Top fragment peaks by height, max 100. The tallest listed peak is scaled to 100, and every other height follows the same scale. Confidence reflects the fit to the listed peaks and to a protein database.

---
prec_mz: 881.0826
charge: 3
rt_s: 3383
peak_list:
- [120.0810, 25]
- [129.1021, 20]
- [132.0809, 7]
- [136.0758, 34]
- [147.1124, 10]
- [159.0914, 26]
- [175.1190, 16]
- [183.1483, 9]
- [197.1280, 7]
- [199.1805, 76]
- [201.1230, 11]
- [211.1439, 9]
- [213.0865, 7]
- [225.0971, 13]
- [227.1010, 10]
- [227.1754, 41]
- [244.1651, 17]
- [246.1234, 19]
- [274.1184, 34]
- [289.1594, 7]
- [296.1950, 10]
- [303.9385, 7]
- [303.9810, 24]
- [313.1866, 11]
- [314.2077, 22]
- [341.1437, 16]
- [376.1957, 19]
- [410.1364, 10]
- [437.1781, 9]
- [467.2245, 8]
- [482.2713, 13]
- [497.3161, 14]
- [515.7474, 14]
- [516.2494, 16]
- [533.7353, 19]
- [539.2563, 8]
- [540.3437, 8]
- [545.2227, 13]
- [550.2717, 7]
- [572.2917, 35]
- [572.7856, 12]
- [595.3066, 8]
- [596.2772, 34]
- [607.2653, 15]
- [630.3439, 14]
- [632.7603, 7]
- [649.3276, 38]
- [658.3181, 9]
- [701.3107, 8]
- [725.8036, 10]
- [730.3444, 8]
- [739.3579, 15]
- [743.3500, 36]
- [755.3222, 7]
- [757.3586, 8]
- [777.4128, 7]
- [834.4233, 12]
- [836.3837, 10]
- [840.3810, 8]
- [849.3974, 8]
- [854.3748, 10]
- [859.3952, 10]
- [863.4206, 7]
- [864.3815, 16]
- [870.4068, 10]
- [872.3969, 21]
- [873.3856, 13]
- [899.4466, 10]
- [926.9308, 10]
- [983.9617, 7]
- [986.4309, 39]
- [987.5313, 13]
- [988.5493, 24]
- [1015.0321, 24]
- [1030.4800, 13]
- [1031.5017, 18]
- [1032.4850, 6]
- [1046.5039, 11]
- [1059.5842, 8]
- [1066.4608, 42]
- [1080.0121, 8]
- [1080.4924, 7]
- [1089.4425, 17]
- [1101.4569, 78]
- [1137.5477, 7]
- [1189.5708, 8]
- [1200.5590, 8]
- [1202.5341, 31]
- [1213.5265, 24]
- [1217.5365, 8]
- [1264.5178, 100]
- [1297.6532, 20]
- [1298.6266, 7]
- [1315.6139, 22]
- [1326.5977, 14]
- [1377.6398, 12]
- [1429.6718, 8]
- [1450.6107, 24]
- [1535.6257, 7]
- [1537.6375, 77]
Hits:
1. DRTSGNVEDDLIIFPDDC[Carbamidomethyl]EFKR 99%
Monoisotopic mass: 2640.2126 Da
Error: +5.1 ppm
Share of listed intensity explained: 18%
Bonds covered: 11 of 21
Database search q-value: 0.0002
Taxon: Homo sapiens
Matched peaks: 175.1190 y1 | 739.3579 y5 | 854.3748 y6 | 1066.4608 y8 | 533.7353 y8(2+) | 1213.5265 y9 | 607.2653 y9(2+) | 1326.5977 y10 | 834.4233 y13(2+) | 730.3444 b7 | 859.3952 b8 | 1089.4425 b10 | 545.2227 b10(2+) | 1202.5341 b11 | 1315.6139 b12 | 658.3181 b12(2+) | 836.3837 y6-H2O | 120.0810 immonium F

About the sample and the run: The sample originates from Homo sapiens. The sample: strain: RD cell line; EV-A71 strain H; material: cells; medium: DMEM with 2% FBS; treatment: EV-A71 infection + Pien Tze Huang; dose: 20 µg/mL Pien Tze Huang; MOI 0.01; time: 24 h. The peptides come from proteins digested with trypsin. Spectra from Q Exactive HF, fragmentation method HCD.